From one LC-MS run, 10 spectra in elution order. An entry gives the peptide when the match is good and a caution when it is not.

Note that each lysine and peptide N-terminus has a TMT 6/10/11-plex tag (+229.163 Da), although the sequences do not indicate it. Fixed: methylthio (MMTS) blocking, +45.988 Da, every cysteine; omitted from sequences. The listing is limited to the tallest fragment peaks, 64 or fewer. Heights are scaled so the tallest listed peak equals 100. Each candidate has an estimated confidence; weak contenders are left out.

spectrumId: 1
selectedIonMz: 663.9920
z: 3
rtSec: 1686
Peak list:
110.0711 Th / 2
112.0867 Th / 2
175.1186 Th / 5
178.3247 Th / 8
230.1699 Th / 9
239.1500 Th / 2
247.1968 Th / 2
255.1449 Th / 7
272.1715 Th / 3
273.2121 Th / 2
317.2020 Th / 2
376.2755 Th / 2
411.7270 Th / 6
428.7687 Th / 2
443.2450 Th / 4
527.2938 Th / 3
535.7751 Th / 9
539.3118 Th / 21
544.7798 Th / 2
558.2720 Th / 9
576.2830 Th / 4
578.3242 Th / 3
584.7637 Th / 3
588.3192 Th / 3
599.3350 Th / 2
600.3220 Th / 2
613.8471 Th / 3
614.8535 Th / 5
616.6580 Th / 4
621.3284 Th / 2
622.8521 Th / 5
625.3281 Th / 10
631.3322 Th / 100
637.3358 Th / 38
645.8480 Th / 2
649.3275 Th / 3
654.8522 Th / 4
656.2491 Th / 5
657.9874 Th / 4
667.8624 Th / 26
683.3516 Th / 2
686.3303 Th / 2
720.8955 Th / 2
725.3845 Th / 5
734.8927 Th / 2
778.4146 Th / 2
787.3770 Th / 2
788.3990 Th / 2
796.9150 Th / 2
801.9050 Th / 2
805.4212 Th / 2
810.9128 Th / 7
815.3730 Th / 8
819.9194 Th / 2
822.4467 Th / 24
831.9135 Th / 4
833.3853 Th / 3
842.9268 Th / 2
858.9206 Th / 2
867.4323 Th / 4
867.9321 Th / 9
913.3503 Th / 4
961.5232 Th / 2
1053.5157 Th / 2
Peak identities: 175.1186 y1; 272.1715 y2; 527.2938 y5; 822.4467 y8; 411.7270 y8^2; 539.3118 y10^2; 667.8624 y13^2; 317.2020 b1; 656.2491 b4; 913.3503 b7; 584.7637 b9^2; 255.1449 y2-NH3; 805.4212 y8-NH3; 961.5232 y9-NH3; 788.3990 y16-H3PO4^2; 443.2450 b3-H3PO4; 558.2720 b4-H3PO4; 686.3303 b6-H3PO4; 815.3730 b7-H3PO4; 535.7751 b9-H3PO4^2; 683.3516 b12-H3PO4^2; 810.9128 b15-H3PO4^2; 631.3322 precursor-H3PO4^3; 657.9874 precursor-H2O^3; 112.0867 imm R-NH3; 230.1699 tag ion
Plausible peptides:
1. SGS(ph)DAGEVRPPTPASPR	0.98

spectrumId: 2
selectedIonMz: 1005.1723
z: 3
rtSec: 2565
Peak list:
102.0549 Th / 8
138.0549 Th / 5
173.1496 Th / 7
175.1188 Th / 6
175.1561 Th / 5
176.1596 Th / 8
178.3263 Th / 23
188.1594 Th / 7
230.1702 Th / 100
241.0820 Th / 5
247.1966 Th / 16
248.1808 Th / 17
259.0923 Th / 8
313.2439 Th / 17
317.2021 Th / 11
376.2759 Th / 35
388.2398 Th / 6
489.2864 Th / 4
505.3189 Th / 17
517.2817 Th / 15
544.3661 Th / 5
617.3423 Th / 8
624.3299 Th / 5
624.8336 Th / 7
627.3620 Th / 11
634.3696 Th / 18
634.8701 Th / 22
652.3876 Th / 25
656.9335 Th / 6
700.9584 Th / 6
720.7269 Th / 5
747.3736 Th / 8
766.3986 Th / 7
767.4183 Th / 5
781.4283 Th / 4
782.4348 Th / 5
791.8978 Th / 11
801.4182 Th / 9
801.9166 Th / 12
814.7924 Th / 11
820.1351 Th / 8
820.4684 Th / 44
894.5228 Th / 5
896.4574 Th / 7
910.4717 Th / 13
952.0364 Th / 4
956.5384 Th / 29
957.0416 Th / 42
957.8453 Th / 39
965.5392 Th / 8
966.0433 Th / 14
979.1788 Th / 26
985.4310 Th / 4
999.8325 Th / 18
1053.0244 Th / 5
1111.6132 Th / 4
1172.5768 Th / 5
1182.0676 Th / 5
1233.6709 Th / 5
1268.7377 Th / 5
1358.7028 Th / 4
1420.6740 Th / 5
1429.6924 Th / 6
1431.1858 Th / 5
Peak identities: 376.2759 y1; 505.3189 y2; 652.3876 y3; 767.4183 y4; 896.4574 y5; 627.3620 y6^2; 317.2021 b1; 388.2398 b2; 517.2817 b3; 766.3986 b10-H3PO4^2; 489.2864 a3; 102.0549 imm E; 230.1702 tag ion
Plausible peptides:
1. SAET(ph)EKEMANMKEDFEK	0.99

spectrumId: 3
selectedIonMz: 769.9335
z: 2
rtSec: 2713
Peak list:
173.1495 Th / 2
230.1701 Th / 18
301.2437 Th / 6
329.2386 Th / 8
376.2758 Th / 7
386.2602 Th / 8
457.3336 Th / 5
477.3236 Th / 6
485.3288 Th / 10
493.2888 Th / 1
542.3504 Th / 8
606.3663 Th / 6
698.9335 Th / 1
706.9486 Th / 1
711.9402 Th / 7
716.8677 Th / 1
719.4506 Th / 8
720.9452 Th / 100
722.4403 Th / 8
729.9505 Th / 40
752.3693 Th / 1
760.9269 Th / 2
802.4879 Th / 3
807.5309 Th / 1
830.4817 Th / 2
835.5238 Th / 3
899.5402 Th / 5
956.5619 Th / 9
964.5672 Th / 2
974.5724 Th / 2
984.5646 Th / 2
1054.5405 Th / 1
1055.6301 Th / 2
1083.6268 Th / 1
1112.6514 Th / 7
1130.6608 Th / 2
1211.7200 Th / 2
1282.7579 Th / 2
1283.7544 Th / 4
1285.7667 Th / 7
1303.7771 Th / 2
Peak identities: 376.2758 y1; 477.3236 y2; 606.3663 y3; 719.4506 y4; 1054.5405 y7; 329.2386 b1; 386.2602 b2; 485.3288 b3; 542.3504 b4; 802.4879 y5-H3PO4; 899.5402 y6-H3PO4; 956.5619 y7-H3PO4; 1055.6301 y8-H3PO4; 1112.6514 y9-H3PO4; 722.4403 b6-H3PO4; 835.5238 b7-H3PO4; 964.5672 b8-H3PO4; 301.2437 a1; 457.3336 a3; 720.9452 precursor-H3PO4^2; 760.9269 precursor-H2O^2; 230.1701 tag ion
Plausible peptides:
1. VGVGPT(ph)IETK	0.99

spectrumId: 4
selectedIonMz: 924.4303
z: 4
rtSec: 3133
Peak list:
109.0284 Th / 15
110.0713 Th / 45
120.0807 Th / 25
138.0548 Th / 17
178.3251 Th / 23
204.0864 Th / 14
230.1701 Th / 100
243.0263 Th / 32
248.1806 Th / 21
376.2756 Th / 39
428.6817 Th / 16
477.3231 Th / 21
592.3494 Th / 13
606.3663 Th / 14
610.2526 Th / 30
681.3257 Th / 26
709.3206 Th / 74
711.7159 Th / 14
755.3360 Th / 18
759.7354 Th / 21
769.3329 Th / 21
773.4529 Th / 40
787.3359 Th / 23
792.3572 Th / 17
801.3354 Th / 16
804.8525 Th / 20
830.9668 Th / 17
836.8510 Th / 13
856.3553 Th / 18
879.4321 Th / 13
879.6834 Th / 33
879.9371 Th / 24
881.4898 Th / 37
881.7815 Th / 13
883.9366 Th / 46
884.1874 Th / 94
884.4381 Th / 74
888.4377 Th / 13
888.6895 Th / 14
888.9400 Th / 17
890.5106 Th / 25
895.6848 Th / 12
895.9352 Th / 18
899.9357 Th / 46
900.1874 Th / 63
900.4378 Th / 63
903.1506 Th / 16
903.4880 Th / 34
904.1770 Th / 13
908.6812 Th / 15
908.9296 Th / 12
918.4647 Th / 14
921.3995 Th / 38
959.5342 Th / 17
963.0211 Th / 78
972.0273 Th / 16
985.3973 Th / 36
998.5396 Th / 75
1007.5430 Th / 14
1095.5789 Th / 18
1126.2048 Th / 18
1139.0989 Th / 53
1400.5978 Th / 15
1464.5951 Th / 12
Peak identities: 376.2756 y1; 477.3231 y2; 606.3663 y3; 890.5106 y6; 610.2526 b4; 709.3206 b5; 856.3553 b6; 985.3973 b7; 1464.5951 b12; 801.3354 b13^2; 836.8510 b14^2; 959.5342 y7-H3PO4; 773.4529 y11-H3PO4^2; 830.9668 y12-H3PO4^2; 881.4898 y13-H3PO4^2; 963.0211 y14-H3PO4^2; 998.5396 y15-H3PO4^2; 1095.5789 y17-H3PO4^2; 1139.0989 y18-H3PO4^2; 792.3572 b6-CH4SO; 921.3995 b7-CH4SO; 1400.5978 b12-CH4SO; 681.3257 a5; 899.9357 precursor-H3PO4^4; 110.0713 imm H; 120.0807 imm F; 230.1701 tag ion; 900.1874 precursor-H3PO4^4 isotope; 900.4378 precursor-H3PO4^4 2nd isotope
Plausible peptides:
1. SCSGVM(ox)EFSTSGHAYTDTGKAS(ph)GNLETK	0.95

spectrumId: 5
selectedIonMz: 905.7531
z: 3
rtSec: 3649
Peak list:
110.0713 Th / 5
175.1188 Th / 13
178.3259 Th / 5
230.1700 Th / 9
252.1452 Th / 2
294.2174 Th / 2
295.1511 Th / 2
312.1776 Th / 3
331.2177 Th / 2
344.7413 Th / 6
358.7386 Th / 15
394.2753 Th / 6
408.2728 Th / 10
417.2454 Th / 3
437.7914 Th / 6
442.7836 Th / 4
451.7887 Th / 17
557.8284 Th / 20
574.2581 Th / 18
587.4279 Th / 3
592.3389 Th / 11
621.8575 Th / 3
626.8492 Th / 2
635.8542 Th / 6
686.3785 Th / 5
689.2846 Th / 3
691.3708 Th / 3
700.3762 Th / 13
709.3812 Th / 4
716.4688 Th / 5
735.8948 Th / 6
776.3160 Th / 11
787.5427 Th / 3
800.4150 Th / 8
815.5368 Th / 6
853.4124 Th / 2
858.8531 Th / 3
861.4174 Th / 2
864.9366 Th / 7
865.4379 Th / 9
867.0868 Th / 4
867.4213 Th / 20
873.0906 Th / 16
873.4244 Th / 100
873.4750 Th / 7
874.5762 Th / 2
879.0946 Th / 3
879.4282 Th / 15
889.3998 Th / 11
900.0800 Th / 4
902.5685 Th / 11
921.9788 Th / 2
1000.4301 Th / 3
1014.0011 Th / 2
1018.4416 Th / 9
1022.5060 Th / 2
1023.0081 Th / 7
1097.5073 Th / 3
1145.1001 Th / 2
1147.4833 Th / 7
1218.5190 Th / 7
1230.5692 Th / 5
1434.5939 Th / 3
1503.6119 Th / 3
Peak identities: 175.1188 y1; 312.1776 y2; 574.2581 y4; 689.2846 y5; 776.3160 y6; 889.3998 y7; 1018.4416 y8; 1147.4833 y9; 1218.5190 y10; 1434.5939 y12; 587.4279 b1; 294.2174 b1^2; 716.4688 b2; 358.7386 b2^2; 815.5368 b3; 408.2728 b3^2; 902.5685 b4; 451.7887 b4^2; 557.8284 b6^2; 295.1511 y2-NH3; 1000.4301 y8-H2O; 1503.6119 y13-H3PO4; 442.7836 b4-H2O^2; 592.3389 b7-H3PO4^2; 635.8542 b8-H3PO4^2; 700.3762 b9-H3PO4^2; 735.8948 b10-H3PO4^2; 800.4150 b11-H3PO4^2; 864.9366 b12-H3PO4^2; 1022.5060 b15-H3PO4^2; 787.5427 a3; 874.5762 a4; 873.0906 precursor-H3PO4^3; 900.0800 precursor-NH3^3; 110.0713 imm H; 230.1700 tag ion; 865.4379 b12-H3PO4^2 isotope
Plausible peptides:
1. KEVSPDS(ph)SEAEELSDCLHR	0.98

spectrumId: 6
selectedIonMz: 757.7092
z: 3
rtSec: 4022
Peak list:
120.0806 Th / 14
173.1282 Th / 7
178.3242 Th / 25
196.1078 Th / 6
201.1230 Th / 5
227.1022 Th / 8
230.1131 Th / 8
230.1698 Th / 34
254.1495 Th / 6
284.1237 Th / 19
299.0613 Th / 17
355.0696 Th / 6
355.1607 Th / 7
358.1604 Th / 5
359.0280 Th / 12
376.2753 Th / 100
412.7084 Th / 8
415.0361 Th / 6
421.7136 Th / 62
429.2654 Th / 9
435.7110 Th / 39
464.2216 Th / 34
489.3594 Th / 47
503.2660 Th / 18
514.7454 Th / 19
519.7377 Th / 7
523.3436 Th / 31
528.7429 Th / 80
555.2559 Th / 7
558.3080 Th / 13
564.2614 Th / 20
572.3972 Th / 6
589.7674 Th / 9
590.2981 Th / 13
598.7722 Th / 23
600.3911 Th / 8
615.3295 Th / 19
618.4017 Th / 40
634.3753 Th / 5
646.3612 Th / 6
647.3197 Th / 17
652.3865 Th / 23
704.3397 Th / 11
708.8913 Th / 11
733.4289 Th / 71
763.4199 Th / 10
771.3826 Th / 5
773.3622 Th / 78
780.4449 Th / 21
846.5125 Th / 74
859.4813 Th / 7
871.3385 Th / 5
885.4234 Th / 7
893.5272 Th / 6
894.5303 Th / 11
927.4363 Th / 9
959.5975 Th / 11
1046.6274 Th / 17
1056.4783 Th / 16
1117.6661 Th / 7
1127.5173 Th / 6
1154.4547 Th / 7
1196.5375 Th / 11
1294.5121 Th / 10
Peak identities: 376.2753 y1; 489.3594 y2; 618.4017 y3; 733.4289 y4; 846.5125 y5; 959.5975 y6; 1046.6274 y7; 1117.6661 y8; 503.2660 b3; 590.2981 b4; 647.3197 b5; 704.3397 b6; 871.3385 b7; 1154.4547 b10; 600.3911 y3-H2O; 773.3622 b7-H3PO4; 927.4363 b9-H3PO4; 1056.4783 b10-H3PO4; 1127.5173 b11-H3PO4; 1294.5121 b12-H2O; 173.1282 SI-CO internal; 201.1230 SI internal; 284.1237 PGE internal; 355.1607 PGEA internal; 358.1604 LDE internal; 230.1698 tag ion
Plausible peptides:
1. SGESGGS(ph)PGEASILDELK	0.99

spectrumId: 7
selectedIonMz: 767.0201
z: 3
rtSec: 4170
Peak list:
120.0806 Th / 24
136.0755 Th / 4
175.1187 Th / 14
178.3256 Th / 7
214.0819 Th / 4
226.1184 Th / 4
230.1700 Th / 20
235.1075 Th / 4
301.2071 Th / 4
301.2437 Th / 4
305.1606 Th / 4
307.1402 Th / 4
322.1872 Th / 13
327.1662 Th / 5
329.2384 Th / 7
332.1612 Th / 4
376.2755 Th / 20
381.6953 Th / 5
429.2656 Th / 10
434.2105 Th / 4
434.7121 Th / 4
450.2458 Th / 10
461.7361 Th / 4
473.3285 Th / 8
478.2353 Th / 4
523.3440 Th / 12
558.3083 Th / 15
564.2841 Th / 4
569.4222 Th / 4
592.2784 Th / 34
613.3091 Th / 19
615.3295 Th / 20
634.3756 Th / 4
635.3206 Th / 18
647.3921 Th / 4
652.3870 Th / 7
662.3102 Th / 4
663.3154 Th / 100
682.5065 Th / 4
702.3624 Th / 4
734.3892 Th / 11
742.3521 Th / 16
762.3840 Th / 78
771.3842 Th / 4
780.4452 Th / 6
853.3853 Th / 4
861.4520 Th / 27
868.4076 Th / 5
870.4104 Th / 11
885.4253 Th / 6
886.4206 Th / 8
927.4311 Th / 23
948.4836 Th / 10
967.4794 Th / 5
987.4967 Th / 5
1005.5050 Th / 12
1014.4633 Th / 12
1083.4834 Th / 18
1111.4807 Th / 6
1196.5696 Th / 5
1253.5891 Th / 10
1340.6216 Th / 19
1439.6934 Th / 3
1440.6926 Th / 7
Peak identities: 175.1187 y1; 322.1872 y2; 450.2458 y3; 613.3091 y4; 742.3521 y5; 870.4104 y6; 927.4311 y7; 1014.4633 y8; 329.2384 b1; 478.2353 b2; 592.2784 b3; 663.3154 b4; 762.3840 b5; 861.4520 b6; 948.4836 b7; 1005.5050 b8; 305.1606 y2-NH3; 853.3853 y6-NH3; 1083.4834 y9-H3PO4; 1196.5696 y10-H3PO4; 1253.5891 y11-H3PO4; 1340.6216 y12-H3PO4; 1439.6934 y13-H3PO4; 987.4967 b8-H2O; 301.2437 a1; 564.2841 a3; 635.3206 a4; 734.3892 a5; 120.0806 imm F; 136.0755 imm Y; 230.1700 tag ion
Plausible peptides:
1. VCNAVVSGLS(ph)SGQEYQFR	0.95

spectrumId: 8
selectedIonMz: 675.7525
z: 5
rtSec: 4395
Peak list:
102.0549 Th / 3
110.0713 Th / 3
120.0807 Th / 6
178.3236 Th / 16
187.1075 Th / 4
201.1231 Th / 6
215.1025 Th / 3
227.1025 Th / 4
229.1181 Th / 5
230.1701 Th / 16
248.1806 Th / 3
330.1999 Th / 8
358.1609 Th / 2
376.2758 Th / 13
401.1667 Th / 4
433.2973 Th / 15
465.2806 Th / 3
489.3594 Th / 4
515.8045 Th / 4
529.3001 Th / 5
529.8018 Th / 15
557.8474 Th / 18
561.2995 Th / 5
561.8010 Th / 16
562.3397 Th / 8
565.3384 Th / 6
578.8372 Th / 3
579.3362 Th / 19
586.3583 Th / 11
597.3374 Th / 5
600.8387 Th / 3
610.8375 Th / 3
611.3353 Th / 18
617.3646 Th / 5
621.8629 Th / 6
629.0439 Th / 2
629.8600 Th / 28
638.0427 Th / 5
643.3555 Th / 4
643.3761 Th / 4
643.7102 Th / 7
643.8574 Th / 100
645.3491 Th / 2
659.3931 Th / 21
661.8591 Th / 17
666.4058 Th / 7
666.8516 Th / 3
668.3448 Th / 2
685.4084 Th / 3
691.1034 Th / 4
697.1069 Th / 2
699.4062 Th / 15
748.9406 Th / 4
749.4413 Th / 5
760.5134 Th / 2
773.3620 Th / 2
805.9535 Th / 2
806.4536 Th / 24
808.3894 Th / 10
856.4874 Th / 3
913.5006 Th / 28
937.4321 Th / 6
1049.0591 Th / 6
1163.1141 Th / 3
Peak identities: 376.2758 y1; 433.2973 y2; 562.3397 y3; 659.3931 y4; 330.1999 y4^2; 808.3894 y5; 937.4321 y6; 557.8474 b6^2; 586.3583 b7^2; 699.4062 b9^2; 748.9406 b10^2; 806.4536 b11^2; 913.5006 b13^2; 1049.0591 b16^2; 1163.1141 b18^2; 358.1609 DIE internal; 401.1667 GDID internal; 102.0549 imm E; 230.1701 tag ion; 749.4413 b10^2 isotope
Plausible peptides:
1. VEGELKGPEVDVDVGDIDIECPEGK	0.99

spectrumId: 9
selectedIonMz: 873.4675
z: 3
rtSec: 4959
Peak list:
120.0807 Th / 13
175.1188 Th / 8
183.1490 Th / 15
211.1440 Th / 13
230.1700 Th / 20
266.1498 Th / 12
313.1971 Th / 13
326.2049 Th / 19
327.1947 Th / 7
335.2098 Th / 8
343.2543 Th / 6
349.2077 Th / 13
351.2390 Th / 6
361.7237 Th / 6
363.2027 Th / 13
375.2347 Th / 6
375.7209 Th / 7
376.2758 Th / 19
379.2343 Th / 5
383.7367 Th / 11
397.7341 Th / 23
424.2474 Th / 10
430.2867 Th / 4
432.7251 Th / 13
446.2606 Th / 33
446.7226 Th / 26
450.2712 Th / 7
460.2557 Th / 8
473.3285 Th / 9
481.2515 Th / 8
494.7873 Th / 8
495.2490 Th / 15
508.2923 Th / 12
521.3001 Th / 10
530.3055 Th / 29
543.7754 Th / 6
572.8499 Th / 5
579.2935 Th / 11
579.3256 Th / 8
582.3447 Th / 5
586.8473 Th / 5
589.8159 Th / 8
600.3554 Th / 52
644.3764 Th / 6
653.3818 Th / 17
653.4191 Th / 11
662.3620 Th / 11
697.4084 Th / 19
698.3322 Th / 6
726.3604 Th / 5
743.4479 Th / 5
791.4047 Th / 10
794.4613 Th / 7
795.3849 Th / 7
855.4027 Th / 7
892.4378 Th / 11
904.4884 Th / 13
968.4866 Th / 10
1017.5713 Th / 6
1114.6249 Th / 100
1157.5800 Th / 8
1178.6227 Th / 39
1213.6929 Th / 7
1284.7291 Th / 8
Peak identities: 175.1188 y1; 375.2347 y3; 579.3256 y5; 726.3604 y6; 855.4027 y7; 968.4866 y8; 1178.6227 y10; 589.8159 y10^2; 343.2543 b1; 430.2867 b2; 698.3322 b4; 795.3849 b5; 892.4378 b6; 1157.5800 b9; 662.3620 y6-CH4SO; 791.4047 y7-CH4SO; 904.4884 y8-CH4SO; 1017.5713 y9-CH4SO; 1114.6249 y10-CH4SO; 1213.6929 y11-CH4SO; 1284.7291 y12-CH4SO; 600.3554 b4-H3PO4; 697.4084 b5-H3PO4; 794.4613 b6-H3PO4; 266.1498 PPA internal; 363.2027 PPPA internal; 379.2343 PPAI internal; 450.2712 PPAIA internal; 460.2557 PPPPA internal; 120.0807 imm F; 230.1700 tag ion
Plausible peptides:
1. LSTS(ph)PPPPAIAVPLLEM(ox)GFSLR	0.70
2. LST(ph)SPPPPAIAVPLLEM(ox)GFSLR	0.30
Localization is not certain.

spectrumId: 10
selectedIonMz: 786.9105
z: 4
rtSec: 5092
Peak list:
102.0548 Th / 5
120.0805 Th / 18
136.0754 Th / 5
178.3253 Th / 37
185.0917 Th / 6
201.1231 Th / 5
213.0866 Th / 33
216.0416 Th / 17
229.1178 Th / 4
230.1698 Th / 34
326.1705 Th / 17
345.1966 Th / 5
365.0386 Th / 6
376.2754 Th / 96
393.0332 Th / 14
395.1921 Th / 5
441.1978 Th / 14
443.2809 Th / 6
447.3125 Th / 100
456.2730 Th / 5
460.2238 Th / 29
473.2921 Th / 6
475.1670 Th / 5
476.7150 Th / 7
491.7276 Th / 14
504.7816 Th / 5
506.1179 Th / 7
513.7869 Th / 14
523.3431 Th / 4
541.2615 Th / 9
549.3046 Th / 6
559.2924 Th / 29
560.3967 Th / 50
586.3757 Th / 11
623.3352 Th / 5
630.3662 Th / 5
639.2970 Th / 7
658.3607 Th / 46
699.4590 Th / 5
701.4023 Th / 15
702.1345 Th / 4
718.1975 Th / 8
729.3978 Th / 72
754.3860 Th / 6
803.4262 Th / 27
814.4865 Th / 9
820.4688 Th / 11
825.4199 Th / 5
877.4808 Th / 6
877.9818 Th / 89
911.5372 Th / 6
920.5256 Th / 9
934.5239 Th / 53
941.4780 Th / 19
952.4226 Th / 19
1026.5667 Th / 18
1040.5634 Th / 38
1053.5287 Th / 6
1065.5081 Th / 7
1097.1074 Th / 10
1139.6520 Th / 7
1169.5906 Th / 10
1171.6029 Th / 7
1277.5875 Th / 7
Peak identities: 376.2754 y1; 447.3125 y2; 560.3967 y3; 803.4262 y4; 952.4226 y5; 476.7150 y5^2; 1065.5081 y6; 1277.5875 y8; 639.2970 y8^2; 345.1966 b1; 460.2238 b2; 559.2924 b3; 658.3607 b4; 729.3978 b5; 941.4780 b7; 1169.5906 b9; 820.4688 b11^2; 877.9818 b12^2; 934.5239 b13^2; 1040.5634 b15^2; 1097.1074 b16^2; 1171.6029 b17^2; 630.3662 a4; 701.4023 a5; 185.0917 PD-CO internal; 201.1231 DL-CO internal; 213.0866 PD internal; 229.1178 DL internal; 326.1705 PDL internal; 365.0386 CY(ph)-CO internal; 393.0332 CY(ph) internal; 441.1978 PDLD internal; 473.2921 KD internal; 475.1670 PDLC internal; 506.1179 LCY(ph) internal; 586.3757 DLK internal; 699.4590 LDLK internal; 718.1975 PDLCY(ph) internal; 911.5372 PDLDLK internal; 136.0754 imm Y; 216.0416 imm Y(ph); 230.1698 tag ion
Plausible peptides:
1. DDVVAPDLDLKDLPDLCY(ph)LAK	0.99

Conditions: Biological source: Mus musculus. The digest was prepared with trypsin. The experiment used Orbitrap Fusion Lumos as its mass spectrometer.